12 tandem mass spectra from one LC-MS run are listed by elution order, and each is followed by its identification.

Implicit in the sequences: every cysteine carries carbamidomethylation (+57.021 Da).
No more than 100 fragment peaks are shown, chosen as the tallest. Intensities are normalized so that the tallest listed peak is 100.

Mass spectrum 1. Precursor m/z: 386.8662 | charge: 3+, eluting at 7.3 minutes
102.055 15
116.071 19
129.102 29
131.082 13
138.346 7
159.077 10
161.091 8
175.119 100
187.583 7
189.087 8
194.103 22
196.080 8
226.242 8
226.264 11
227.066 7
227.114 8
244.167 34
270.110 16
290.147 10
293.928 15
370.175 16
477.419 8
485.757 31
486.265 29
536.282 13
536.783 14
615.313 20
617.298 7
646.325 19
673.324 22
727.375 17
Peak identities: 175.119 -> y1 +R, 290.147 -> y2 +D, 194.103 -> y3++ +P, 486.265 -> y4 +V, 727.375 -> y7 +PSG, 485.757 -> y9++ +SR, 536.282 -> y10++ +T, 189.087 -> b2 +ST, 673.324 -> b7, 370.175 -> y3-NH3, 161.091 -> a2, 536.783 -> y10++ isotope
Hits:
  STSRPSGVPDR (0.99)

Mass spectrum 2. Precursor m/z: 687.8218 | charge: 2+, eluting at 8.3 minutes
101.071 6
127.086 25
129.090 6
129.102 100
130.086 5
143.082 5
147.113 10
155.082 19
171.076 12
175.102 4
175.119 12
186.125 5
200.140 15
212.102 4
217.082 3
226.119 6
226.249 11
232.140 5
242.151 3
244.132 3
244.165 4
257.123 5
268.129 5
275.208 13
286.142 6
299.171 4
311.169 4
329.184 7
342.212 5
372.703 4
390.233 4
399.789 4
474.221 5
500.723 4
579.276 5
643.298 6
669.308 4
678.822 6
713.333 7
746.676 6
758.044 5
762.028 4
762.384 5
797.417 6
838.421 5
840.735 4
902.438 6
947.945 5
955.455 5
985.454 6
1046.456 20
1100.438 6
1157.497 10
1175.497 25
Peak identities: 147.113 -> y1 +K, 275.208 -> y2 +K, 390.233 -> y3 +D, 713.333 -> y5 +CY, 1046.456 -> y8 +GFE, 1175.497 -> y9 +E, 200.140 -> b2 +AK, 329.184 -> b3 +E, 1100.438 -> b9, 129.102 -> y1-H2O, 130.086 -> y1-NH3, 1157.497 -> y9-H2O, 643.298 -> y10-H2O++, 311.169 -> b3-H2O, 678.822 -> parent-H2O++
Hits:
  AKEGFECYDKK (0.99)

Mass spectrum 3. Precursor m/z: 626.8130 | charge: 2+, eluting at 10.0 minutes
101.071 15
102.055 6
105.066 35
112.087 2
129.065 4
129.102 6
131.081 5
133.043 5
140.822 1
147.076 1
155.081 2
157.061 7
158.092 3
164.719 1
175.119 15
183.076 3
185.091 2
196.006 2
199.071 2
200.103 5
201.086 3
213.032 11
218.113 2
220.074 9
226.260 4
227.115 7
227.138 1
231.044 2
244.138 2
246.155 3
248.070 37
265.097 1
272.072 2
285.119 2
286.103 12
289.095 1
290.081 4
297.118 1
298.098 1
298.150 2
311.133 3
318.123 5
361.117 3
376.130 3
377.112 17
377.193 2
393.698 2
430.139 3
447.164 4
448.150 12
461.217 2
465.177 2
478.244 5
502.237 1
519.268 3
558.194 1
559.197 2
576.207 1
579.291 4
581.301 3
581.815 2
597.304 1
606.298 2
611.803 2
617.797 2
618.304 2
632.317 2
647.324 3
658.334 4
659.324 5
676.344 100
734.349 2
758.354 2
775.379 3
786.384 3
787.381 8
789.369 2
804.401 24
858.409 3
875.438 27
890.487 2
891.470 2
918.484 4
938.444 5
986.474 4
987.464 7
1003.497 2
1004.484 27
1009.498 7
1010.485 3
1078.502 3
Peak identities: 175.119 -> y1 +R, 519.268 -> y4 +ALC, 647.324 -> y5 +Q, 775.379 -> y6 +Q, 938.444 -> y7 +Y, 1009.498 -> y8 +A, 244.138 -> b2 +SR, 478.244 -> b4 +AY, 606.298 -> b5 +Q, 734.349 -> b6 +Q, 918.484 -> b8 +AL, 1078.502 -> b9 +C, 158.092 -> y1-NH3, 318.123 -> y2-NH3, 502.237 -> y4-NH3, 758.354 -> y6-NH3, 227.115 -> b2-NH3, 298.150 -> b3-NH3, 461.217 -> b4-NH3, 787.381 -> b7-H2O, 617.797 -> parent-H2O++, 618.304 -> parent-NH3++, 101.071 -> immonium Q, 112.087 -> immonium R-NH3, 133.043 -> immonium C(cam)
Hits:
  SRAYQQALCR (0.90)
Probable second peptide in the scan: SCQAQPTTMAR (2+, m/z 625.78): 246.155 -> y2, 248.070 -> b2, 377.193 -> y3, 447.164 -> b4, 579.291 -> y5, 676.344 -> y6, 804.401 -> y7, 875.438 -> y8, 1003.497 -> y9

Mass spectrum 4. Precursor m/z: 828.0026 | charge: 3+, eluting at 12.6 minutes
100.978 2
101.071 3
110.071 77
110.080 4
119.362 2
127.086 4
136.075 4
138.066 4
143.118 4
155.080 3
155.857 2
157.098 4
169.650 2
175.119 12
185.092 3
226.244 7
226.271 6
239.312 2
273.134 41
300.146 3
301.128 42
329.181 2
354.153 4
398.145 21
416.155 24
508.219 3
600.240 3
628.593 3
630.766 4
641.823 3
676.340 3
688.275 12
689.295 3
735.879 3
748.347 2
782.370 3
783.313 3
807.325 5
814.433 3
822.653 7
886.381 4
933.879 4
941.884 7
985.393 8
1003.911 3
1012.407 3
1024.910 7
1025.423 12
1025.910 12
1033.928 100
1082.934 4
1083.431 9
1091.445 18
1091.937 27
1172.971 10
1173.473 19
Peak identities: 175.119 -> y1 +R, 630.766 -> y9++, 688.275 -> y10++ +D, 941.884 -> y15++, 985.393 -> y16++ +S, 1033.928 -> y17++ +P, 1091.445 -> y18++ +D, 1172.971 -> y19++ +Y, 301.128 -> b2 +HY, 416.155 -> b3 +D, 600.240 -> b5 +PS, 1024.910 -> y17-H2O++, 1025.423 -> y17-NH3++, 1082.934 -> y18-NH3++, 398.145 -> b3-H2O, 273.134 -> a2, 157.098 -> internal PS-CO, 185.092 -> internal PS, 110.071 -> immonium H, 136.075 -> immonium Y, 1083.431 -> y18-NH3++ isotope, 1173.473 -> y19++ isotope
Hits:
  HYDPSPTGHDDRYCNTMMER (0.90)

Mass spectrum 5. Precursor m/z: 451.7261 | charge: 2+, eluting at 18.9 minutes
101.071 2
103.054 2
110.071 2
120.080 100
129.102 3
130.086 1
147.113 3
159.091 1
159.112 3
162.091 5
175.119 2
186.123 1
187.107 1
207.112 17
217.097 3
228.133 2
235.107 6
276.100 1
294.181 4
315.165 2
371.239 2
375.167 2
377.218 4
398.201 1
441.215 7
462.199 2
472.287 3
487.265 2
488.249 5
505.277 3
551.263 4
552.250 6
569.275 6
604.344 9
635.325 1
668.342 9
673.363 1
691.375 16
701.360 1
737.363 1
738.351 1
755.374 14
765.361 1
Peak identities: 147.113 -> y1 +K, 294.181 -> y2 +F, 441.215 -> y3 +M[Oxidation], 569.275 -> y4 +Q, 668.342 -> y5 +V, 755.374 -> y6 +S, 235.107 -> b2 +FS, 129.102 -> y1-H2O, 130.086 -> y1-NH3, 377.218 -> y3-CH4SO, 505.277 -> y4-CH4SO, 551.263 -> y4-H2O, 552.250 -> y4-NH3, 604.344 -> y5-CH4SO, 691.375 -> y6-CH4SO, 737.363 -> y6-H2O, 738.351 -> y6-NH3, 217.097 -> b2-H2O, 207.112 -> a2, 159.112 -> internal SV-CO, 187.107 -> internal SV, 228.133 -> internal VQ, 276.100 -> internal QM[Oxidation], 315.165 -> internal SVQ, 375.167 -> internal VQM[Oxidation], 462.199 -> internal SVQM[Oxidation], 101.071 -> immonium Q, 120.080 -> immonium F
Hits:
  FSVQM[Oxidation]FK (0.99)

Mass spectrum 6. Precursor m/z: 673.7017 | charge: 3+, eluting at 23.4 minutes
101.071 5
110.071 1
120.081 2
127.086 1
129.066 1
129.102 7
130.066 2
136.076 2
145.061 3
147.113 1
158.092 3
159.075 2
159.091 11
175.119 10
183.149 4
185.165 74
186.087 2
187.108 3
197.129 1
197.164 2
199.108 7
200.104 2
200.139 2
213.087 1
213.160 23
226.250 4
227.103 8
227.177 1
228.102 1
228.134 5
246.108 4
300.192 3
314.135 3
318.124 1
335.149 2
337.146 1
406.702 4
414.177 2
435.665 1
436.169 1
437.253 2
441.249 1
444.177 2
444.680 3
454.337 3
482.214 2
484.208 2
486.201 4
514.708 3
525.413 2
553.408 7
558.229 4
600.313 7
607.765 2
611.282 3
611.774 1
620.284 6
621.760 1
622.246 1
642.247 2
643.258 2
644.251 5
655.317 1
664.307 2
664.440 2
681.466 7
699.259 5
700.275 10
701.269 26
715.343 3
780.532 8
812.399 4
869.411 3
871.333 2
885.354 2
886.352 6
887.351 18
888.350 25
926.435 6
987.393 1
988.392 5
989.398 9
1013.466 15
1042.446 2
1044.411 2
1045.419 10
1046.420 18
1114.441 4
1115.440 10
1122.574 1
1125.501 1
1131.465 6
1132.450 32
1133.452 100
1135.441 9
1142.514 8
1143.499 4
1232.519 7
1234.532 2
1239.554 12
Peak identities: 175.119 -> y1 +R, 437.253 -> y3 +YV, 600.313 -> y4 +Y, 715.343 -> y5 +D, 812.399 -> y6 +P, 406.702 -> y6++, 869.411 -> y7 +G, 926.435 -> y8 +G, 1013.466 -> y9 +S, 1142.514 -> y10 +E, 1239.554 -> y11 +P, 620.284 -> y11++, 454.337 -> b4, 553.408 -> b5 +V, 681.466 -> b6 +Q, 780.532 -> b7 +V, 158.092 -> y1-NH3, 1125.501 -> y10-NH3, 611.282 -> y11-H2O++, 611.774 -> y11-NH3++, 664.440 -> b6-NH3, 525.413 -> a5, 101.071 -> immonium Q, 136.076 -> immonium Y
Hits:
  KVILVQVPESGGPDYYVR (0.99)

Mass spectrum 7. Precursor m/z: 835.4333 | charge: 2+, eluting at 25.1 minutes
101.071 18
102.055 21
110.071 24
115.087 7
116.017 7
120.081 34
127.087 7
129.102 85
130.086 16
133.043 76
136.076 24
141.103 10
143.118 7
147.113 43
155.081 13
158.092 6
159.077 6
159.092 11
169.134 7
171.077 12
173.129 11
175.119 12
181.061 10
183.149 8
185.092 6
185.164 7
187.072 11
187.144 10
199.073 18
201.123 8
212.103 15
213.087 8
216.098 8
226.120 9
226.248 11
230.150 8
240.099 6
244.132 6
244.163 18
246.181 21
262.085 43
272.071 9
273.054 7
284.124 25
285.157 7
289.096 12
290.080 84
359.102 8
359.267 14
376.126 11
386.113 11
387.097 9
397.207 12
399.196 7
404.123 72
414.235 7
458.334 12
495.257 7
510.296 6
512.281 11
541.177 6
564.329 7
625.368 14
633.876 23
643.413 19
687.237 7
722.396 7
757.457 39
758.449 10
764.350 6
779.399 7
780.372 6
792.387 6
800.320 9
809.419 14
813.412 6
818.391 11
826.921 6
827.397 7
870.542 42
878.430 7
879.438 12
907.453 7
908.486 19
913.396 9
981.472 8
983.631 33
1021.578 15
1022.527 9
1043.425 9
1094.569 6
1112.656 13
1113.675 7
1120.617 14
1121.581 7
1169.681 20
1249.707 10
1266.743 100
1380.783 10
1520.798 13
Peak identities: 147.113 -> y1 +K, 246.181 -> y2 +V, 359.267 -> y3 +I, 458.334 -> y4 +V, 643.413 -> y6 +GQ, 757.457 -> y7 +N, 870.542 -> y8 +L, 983.631 -> y9 +L, 1112.656 -> y10 +E, 1169.681 -> y11 +G, 1266.743 -> y12 +P, 633.876 -> y12++, 1380.783 -> y13 +N, 290.080 -> b2 +CE, 404.123 -> b3 +N, 687.237 -> b6 +PGE, 800.320 -> b7 +L, 913.396 -> b8 +L, 129.102 -> y1-H2O, 130.086 -> y1-NH3, 1249.707 -> y12-NH3, 625.368 -> y12-NH3++, 272.071 -> b2-H2O, 386.113 -> b3-H2O, 387.097 -> b3-NH3, 541.177 -> b5-NH3, 133.043 -> a1, 262.085 -> a2, 376.126 -> a3, 826.921 -> parent-NH3++, 127.087 -> internal PG-CO, 155.081 -> internal PG, 159.077 -> internal GE-CO, 187.072 -> internal GE, 212.103 -> internal NP, 284.124 -> internal PGE, 285.157 -> internal LNG, 397.207 -> internal PGEL, 399.196 -> internal NGQV, 101.071 -> immonium Q, 102.055 -> immonium E
Hits:
  CENPGELLNGQVIVK (0.99)

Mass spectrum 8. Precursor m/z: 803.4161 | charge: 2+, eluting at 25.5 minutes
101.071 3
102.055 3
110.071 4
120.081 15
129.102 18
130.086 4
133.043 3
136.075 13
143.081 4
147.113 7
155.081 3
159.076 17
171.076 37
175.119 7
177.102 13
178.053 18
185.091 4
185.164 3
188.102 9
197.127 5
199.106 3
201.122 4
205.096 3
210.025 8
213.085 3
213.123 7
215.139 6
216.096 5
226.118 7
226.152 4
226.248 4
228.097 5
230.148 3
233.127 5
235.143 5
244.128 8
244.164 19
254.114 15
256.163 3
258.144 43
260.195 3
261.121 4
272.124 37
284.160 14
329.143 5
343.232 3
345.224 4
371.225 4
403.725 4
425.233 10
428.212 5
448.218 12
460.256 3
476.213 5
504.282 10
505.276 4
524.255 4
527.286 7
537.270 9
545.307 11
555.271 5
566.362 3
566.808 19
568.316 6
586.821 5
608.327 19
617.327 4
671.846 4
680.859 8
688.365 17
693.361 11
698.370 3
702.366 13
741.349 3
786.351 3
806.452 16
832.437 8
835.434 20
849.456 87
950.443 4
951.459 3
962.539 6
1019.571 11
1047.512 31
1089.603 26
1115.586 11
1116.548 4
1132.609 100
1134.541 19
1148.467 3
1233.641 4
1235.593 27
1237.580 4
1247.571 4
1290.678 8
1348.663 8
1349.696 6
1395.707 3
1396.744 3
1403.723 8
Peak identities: 147.113 -> y1 +K, 244.164 -> y2 +P, 504.282 -> y4 +PY, 688.365 -> y6 +PS, 835.434 -> y7 +F, 1047.512 -> y9 +PD, 524.255 -> y9++, 1134.541 -> y10 +S, 1235.593 -> y11 +T, 1348.663 -> y12 +I, 159.076 -> b2 +TG, 258.144 -> b3 +V, 371.225 -> b4 +I, 129.102 -> y1-H2O, 130.086 -> y1-NH3, 226.152 -> y2-H2O, 230.148 -> a3, 343.232 -> a4, 120.081 -> immonium F, 136.075 -> immonium Y
Hits:
  TGVITSPDFPSPYPK (0.90)

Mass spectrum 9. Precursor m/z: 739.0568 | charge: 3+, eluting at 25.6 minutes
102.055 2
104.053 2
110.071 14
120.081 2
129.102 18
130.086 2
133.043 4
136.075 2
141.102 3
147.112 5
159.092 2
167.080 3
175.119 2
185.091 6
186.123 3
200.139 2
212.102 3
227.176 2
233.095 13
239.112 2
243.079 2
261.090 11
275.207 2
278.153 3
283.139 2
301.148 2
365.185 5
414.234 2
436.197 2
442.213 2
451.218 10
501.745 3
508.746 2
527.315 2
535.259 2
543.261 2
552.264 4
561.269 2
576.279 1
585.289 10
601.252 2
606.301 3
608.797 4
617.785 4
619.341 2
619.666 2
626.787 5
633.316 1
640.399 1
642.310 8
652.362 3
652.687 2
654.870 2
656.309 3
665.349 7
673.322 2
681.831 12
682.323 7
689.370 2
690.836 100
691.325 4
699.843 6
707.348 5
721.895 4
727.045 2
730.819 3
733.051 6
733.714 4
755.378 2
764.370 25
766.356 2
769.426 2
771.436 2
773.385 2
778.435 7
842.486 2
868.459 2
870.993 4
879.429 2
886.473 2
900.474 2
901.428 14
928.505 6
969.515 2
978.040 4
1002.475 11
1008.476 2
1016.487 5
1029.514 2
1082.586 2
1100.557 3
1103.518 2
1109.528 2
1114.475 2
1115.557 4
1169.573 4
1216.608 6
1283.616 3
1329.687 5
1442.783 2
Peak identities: 175.119 -> y1 +R, 436.197 -> y3 +CT, 535.259 -> y4 +V, 606.301 -> y5 +A, 707.348 -> y6 +T, 764.370 -> y7 +G, 901.428 -> y8 +H, 451.218 -> y8++, 1002.475 -> y9 +T, 501.745 -> y9++, 1115.557 -> y10 +L, 1216.608 -> y11 +T, 1329.687 -> y12 +L, 665.349 -> y12++, 1442.783 -> y13 +I, 721.895 -> y13++, 778.435 -> y14++ +L, 842.486 -> y15++ +K, 870.993 -> y16++ +G, 928.505 -> y17++ +D, 619.341 -> y17+++, 978.040 -> y18++ +V, 652.362 -> y18+++, 261.090 -> b2 +EM, 773.385 -> b7, 886.473 -> b8 +I, 442.213 -> y8-H2O++, 769.426 -> y14-H2O++, 243.079 -> b2-H2O, 755.378 -> b7-H2O, 868.459 -> b8-H2O, 1082.586 -> b10-H2O, 102.055 -> a1, 233.095 -> a2, 733.051 -> parent-H2O+++, 301.148 -> internal DGK, 414.234 -> internal DGKL, 104.053 -> immonium M, 110.071 -> immonium H, 133.043 -> immonium C(cam)
Hits:
  EMVDGKLILTLTHGTAVCTR (0.99)

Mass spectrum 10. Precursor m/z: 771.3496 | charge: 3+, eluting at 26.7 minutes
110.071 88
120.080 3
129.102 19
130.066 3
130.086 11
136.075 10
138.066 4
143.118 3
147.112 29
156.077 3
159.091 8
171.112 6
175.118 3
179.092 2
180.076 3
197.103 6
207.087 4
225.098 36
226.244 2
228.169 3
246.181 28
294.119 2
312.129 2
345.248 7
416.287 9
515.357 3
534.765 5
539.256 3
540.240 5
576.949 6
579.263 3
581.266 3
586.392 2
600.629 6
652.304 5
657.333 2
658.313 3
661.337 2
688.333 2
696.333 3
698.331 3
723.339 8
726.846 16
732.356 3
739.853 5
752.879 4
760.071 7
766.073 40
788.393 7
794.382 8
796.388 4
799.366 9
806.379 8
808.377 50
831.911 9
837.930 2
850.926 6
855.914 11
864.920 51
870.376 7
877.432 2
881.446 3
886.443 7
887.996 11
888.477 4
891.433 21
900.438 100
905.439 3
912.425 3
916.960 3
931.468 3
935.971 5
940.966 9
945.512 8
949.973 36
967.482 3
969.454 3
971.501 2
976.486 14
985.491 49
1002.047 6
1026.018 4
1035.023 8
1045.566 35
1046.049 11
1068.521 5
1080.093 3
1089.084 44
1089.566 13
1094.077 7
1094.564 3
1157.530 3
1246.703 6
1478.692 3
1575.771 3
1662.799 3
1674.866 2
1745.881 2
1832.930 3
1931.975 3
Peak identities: 175.118 -> y1 +R, 581.266 -> y4 +YQD, 652.304 -> y5 +A, 723.339 -> y6 +A, 870.376 -> y7 +M[Oxidation], 129.102 -> b2++ +KK, 1157.530 -> b10, 579.263 -> b10++, 806.379 -> y7-CH4SO, 136.075 -> immonium Y, 159.091 -> immonium W
Hits:
  KKNPDGSWEDWVM[Oxidation]AAYQDR (0.90)
Probable second peptide in the scan: HSSLDCVLRPTEGYLAVAVVK (3+, m/z 772.08): 147.112 -> y1, 225.098 -> b2, 246.181 -> y2, 312.129 -> b3, 345.248 -> y3, 416.287 -> y4, 515.357 -> y5, 540.240 -> b5, 586.392 -> y6, 912.425 -> b8, 1068.521 -> b9, 1246.703 -> y12

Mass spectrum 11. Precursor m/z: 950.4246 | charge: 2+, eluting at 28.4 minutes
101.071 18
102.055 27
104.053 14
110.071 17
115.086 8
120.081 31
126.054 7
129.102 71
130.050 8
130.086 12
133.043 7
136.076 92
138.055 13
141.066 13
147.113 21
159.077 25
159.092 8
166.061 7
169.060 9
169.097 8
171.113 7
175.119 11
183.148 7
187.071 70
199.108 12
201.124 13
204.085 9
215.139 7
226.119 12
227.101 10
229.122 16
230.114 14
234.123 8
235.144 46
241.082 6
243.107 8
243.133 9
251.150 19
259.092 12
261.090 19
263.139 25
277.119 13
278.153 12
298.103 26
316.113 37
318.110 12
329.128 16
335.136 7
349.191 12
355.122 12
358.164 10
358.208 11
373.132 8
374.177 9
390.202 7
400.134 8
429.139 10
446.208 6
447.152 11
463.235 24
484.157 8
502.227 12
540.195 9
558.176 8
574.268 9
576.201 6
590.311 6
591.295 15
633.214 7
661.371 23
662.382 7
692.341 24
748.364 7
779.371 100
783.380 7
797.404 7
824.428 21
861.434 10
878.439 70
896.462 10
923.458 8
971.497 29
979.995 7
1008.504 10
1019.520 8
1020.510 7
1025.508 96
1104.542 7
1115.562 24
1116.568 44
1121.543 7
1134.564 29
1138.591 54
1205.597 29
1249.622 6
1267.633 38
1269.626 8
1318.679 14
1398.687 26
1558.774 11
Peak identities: 147.113 -> y1 +K, 278.153 -> y2 +M, 349.191 -> y3 +A, 463.235 -> y4 +N, 591.295 -> y5 +Q, 692.341 -> y6 +T, 779.371 -> y7 +S, 878.439 -> y8 +V, 1025.508 -> y9 +F, 1138.591 -> y10 +L, 1267.633 -> y11 +E, 1398.687 -> y12 +M, 187.071 -> b2 +GE, 316.113 -> b3 +E, 373.132 -> b4 +G, 633.214 -> b6 +EM, 129.102 -> y1-H2O, 130.086 -> y1-NH3, 446.208 -> y4-NH3, 574.268 -> y5-NH3, 1249.622 -> y11-H2O, 169.060 -> b2-H2O, 298.103 -> b3-H2O, 355.122 -> b4-H2O, 159.077 -> a2, 215.139 -> internal EL-CO, 230.114 -> internal TQ, 241.082 -> internal EE-H2O, 243.107 -> internal QN, 243.133 -> internal EL, 259.092 -> internal EE, 261.090 -> internal EM, 318.110 -> internal GEM, 390.202 -> internal ELF, 447.152 -> internal EGEM, 101.071 -> immonium Q, 102.055 -> immonium E, 104.053 -> immonium M, 120.081 -> immonium F
Hits:
  GEEGEMELFVSTQNAMK (0.99)

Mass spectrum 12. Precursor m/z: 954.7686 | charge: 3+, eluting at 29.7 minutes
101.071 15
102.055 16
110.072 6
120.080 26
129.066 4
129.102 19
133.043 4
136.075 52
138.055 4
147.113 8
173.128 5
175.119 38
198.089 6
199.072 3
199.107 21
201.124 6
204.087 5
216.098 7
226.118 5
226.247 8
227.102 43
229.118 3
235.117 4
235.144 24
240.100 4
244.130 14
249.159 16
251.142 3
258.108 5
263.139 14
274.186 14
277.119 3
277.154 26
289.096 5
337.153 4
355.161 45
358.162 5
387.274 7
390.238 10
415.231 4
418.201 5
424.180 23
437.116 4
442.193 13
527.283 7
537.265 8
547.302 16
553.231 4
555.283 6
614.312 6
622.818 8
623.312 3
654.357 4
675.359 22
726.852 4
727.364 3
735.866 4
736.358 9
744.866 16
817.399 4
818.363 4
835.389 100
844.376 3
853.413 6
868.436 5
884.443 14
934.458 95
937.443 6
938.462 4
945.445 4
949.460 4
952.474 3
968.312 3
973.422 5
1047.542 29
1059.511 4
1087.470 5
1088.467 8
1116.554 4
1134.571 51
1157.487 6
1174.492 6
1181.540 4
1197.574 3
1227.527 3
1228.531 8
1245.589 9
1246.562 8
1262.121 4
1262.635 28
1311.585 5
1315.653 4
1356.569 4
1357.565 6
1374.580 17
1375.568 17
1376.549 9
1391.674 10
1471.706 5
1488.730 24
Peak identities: 175.119 -> y1 +R, 274.186 -> y2 +V, 387.274 -> y3 +L, 547.302 -> y4 +C, 675.359 -> y5 +Q, 835.389 -> y6 +C, 418.201 -> y6++, 934.458 -> y7 +V, 1047.542 -> y8 +L, 1134.571 -> y9 +S, 1262.635 -> y10 +Q, 1391.674 -> y11 +E, 1488.730 -> y12 +P, 744.866 -> y12++, 945.445 -> y16++, 277.154 -> b2 +YL, 390.238 -> b3 +L, 844.376 -> b6 +FCM[Oxidation], 973.422 -> b7 +E, 1087.470 -> b8 +N, 1174.492 -> b9 +S, 1374.580 -> b11 +AE, 818.363 -> y6-NH3, 1116.554 -> y9-H2O, 622.818 -> y10-H2O++, 623.312 -> y10-NH3++, 1471.706 -> y12-NH3, 735.866 -> y12-H2O++, 736.358 -> y12-NH3++, 1228.531 -> y20-NH3++, 1227.527 -> b10-H2O, 1356.569 -> b11-H2O, 249.159 -> a2, 173.128 -> internal SL-CO, 198.089 -> internal QS-H2O, 199.107 -> internal EP-CO, 201.124 -> internal SL, 216.098 -> internal QS, 227.102 -> internal EP, 240.100 -> internal EQ-H2O, 258.108 -> internal EQ, 289.096 -> internal CQ, 337.153 -> internal PEQ-H2O, 355.161 -> internal PEQ, 437.116 -> internal CM[Oxidation]E, 442.193 -> internal PEQS, 101.071 -> immonium Q, 102.055 -> immonium E, 120.080 -> immonium F, 133.043 -> immonium C(cam), 136.075 -> immonium Y, 1357.565 -> b11-H2O isotope
Hits:
  YLLFCM[Oxidation]ENSAEPEQSLVCQCLVR (0.99)

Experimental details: Proteins were cut into peptides with trypsin. MS/MS acquired on Orbitrap Exploris 480.